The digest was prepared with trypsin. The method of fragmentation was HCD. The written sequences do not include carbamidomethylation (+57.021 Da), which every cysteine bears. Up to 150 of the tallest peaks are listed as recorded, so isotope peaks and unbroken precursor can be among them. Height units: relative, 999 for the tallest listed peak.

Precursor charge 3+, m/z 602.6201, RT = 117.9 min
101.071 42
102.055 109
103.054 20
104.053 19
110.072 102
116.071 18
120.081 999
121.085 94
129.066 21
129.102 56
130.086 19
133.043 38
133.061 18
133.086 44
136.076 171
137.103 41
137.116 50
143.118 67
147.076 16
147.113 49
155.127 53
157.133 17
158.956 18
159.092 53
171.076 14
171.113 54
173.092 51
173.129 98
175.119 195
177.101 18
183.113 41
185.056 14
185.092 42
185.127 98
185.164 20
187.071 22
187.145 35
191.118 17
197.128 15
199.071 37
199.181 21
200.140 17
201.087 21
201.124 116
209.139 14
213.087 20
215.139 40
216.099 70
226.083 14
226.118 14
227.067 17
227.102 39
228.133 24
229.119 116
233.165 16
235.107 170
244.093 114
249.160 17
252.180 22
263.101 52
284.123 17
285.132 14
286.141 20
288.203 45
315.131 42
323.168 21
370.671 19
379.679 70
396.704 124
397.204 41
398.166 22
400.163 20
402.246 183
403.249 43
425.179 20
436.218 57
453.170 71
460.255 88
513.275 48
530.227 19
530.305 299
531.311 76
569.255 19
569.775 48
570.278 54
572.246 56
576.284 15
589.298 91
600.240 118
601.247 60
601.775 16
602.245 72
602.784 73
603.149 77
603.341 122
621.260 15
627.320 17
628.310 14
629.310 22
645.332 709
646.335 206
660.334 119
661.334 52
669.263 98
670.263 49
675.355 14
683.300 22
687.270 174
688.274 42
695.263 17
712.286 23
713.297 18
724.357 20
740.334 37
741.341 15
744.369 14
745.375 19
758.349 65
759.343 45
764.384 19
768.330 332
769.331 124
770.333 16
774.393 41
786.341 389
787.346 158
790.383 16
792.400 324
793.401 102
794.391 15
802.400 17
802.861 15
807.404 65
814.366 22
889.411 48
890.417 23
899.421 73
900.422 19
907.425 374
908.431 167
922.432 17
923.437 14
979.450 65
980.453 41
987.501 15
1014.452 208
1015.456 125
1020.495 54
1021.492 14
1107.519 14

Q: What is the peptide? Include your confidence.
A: {"AEDHFSVIDFN[Deamidated]QNIR": "99%"}

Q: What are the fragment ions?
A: 101.071 imm. Q, 102.055 imm. E, 110.072 imm. H, 120.081 imm. F, 121.085 imm. F 13C, 173.092 a2, 175.119 y1, 200.140 internal NI-CO, 201.087 b2, 201.124 internal ID-CO, 216.099 internal N[Deamidated]Q-CO, 228.133 internal NI, 229.119 internal ID, 235.107 internal FS, 244.093 internal N[Deamidated]Q, 263.101 internal DF, 285.132 internal HF, 288.203 y2, 323.168 y5²⁺, 396.704 y6²⁺, 397.204 y6²⁺ 13C, 400.163 internal DHF, 402.246 y3, 403.249 y3 13C, 425.179 a4, 453.170 b4, 513.275 y4-NH3, 530.305 y4, 531.311 y4 13C, 572.246 a5, 600.240 b5, 601.247 b5 13C, 628.310 y5-NH3, 645.332 y5, 646.335 y5 13C, 669.263 b6-H2O, 670.263 b6-H2O 13C, 687.270 b6, 688.274 b6 13C, 758.349 a7, 768.330 b7-H2O, 769.331 b7-H2O 13C, 770.333 b7-H2O 13C2, 786.341 b7, 787.346 b7 13C, 792.400 y6, 793.401 y6 13C, 889.411 y7-H2O, 890.417 y7-H2O 13C, 899.421 b8, 900.422 b8 13C, 907.425 y7, 908.431 y7 13C, 1014.452 b9, 1015.456 b9 13C